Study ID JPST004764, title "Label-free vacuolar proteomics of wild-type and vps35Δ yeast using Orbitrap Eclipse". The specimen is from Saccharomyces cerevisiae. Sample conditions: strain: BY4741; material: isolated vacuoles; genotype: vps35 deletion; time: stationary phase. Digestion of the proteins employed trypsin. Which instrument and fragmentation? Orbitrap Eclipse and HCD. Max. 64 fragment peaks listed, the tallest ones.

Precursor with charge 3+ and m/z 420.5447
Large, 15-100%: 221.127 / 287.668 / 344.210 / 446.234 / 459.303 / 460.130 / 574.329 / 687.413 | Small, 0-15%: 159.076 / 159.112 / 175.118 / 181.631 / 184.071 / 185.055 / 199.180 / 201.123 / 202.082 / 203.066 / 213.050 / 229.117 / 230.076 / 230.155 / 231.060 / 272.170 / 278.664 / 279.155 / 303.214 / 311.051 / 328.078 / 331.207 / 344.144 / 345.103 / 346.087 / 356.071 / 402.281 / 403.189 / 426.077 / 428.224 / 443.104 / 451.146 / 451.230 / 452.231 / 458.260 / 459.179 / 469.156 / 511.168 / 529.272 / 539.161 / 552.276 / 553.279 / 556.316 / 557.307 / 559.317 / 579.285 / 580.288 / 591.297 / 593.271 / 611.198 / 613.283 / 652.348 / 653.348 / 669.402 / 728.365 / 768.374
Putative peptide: NDDDIIN(deam)GVRK (high, 99%)
Modifications: deamidation on N7
Elemental formula: C51H86N16O21
Precursor mass error: -2.4 ppm
Share of listed intensity explained: 58%
Backbone bonds with an ion: 8 of 10
Organism: Saccharomyces cerevisiae
Stretches of unproven order: N1-D2, R10-K11
What each peak is: internal-DI-CO at 201.123; a2 at 202.082; internal-DD-CO at 203.066; b2-NH3 at 213.050; internal-DI at 229.117; b2 at 230.076; y4++ at 230.155; internal-DD at 231.060; y5-NH3++ at 279.155; y5++ at 287.668; y2 at 303.214; b3-NH3 at 328.078; internal-DDI at 344.144; y6++ at 344.210; b3 at 345.103; internal-DDD at 346.087; y3 at 402.281; internal-N(deam)GVR at 428.224; b4-NH3 at 443.104; y8++ at 458.260; y4 at 459.303; b4 at 460.130; y5-NH3 at 557.307; y5 at 574.329; y6 at 687.413